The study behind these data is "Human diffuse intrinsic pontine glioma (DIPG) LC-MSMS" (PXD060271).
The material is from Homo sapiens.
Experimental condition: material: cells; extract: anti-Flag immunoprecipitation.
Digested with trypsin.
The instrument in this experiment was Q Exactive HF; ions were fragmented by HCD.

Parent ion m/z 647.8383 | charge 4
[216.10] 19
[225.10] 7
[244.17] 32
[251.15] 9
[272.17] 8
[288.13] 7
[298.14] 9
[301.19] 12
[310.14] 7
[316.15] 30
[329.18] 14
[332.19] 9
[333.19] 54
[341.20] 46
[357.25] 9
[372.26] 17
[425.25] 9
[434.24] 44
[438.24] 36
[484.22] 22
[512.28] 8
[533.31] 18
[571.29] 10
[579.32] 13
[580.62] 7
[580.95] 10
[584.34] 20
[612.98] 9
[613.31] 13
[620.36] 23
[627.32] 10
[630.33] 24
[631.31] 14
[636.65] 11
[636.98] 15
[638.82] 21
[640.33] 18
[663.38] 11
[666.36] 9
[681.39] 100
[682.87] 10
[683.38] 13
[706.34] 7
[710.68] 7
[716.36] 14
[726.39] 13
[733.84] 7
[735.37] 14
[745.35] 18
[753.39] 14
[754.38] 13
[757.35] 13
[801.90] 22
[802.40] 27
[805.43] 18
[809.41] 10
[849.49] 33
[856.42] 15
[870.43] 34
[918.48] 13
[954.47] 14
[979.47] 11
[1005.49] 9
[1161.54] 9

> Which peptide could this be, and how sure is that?
SGAILHSSPESASHQLHPAPPDKPK
Reliability: 99%
Alternatives: none found

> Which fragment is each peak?
244.17 is y2, 372.26 is y3, 584.34 is y5, 681.39 is y6, 341.20 is y6++, 849.49 is y8, 425.25 is y8++, 682.87 is y12++, 726.39 is y13++, 805.43 is y15++, 918.48 is y17++, 1005.49 is y19++, 716.36 is y20+++, 216.10 is b3, 329.18 is b4, 579.32 is b6, 666.36 is b7, 753.39 is b8, 979.47 is b10, 745.35 is b15++, 801.90 is b16++, 870.43 is b17++, 580.62 is b17+++, 612.98 is b18+++, 954.47 is b19++, 636.65 is b19+++, 663.38 is y6-H2O, 332.19 is y6-H2O++, 735.37 is b8-H2O, 301.19 is a4, 225.10 is int. HS, 251.15 is int. LH, 310.14 is int. PPD, 438.24 is int. PPDK, 580.95 is b17+++ M+1, 613.31 is b18+++ M+1, 636.98 is b19+++ M+1, 802.40 is b16++ M+1

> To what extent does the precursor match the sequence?
Calculated m/z 647.8359 implies an error of +3.8 ppm.